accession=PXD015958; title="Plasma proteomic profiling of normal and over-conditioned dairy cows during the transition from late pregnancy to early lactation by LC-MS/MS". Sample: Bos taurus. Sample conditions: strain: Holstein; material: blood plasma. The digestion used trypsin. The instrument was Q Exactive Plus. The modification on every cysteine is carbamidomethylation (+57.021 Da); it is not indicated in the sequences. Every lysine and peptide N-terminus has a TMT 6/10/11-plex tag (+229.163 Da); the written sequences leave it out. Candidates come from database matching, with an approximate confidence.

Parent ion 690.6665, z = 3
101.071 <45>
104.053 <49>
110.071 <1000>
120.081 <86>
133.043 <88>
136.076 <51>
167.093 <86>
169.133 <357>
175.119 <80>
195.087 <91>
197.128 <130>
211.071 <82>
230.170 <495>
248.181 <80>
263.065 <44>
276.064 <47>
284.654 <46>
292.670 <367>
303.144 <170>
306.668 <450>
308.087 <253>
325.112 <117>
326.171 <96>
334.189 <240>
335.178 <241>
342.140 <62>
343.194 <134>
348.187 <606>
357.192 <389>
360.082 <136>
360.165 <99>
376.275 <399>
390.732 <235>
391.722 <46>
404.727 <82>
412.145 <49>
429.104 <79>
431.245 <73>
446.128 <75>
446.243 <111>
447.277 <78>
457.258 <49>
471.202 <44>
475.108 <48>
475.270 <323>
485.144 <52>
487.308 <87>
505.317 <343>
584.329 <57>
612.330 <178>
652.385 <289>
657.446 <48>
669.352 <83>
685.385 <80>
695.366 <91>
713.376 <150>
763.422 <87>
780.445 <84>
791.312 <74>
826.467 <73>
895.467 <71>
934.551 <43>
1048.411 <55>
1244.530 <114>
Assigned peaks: 303.14 y2 +HF; 360.17 y3 +G; 791.31 y7; 1048.41 y9 +EQ; 1244.53 y11 +PV; 475.27 b3 +SGT; 612.33 b4 +H; 306.67 b4++; 713.38 b5 +T; 357.19 b5++; 826.47 b6 +L; 471.20 y4-NH3; 457.26 b3-H2O; 695.37 b5-H2O; 348.19 b5-H2O++; 404.73 b6-H2O++; 447.28 a3; 584.33 a4; 685.39 a5; 167.09 int. GH-CO; 169.13 int. PV-CO; 195.09 int. GH; 197.13 int. PV; 326.17 int. PVE; 101.07 immonium Q; 104.05 immonium M; 110.07 immonium H; 120.08 immonium F; 230.17 whole tag
Call: SGTHTLPVEQGDMQGHF - 99%
Mass error: -3.0 ppm; Share of listed intensity explained: 56%; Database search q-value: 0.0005; From protein: Alpha-2-macroglobulin (A2M, Q7SIH1); Species: Bos taurus; Measured neutral mass: 2068.978 Da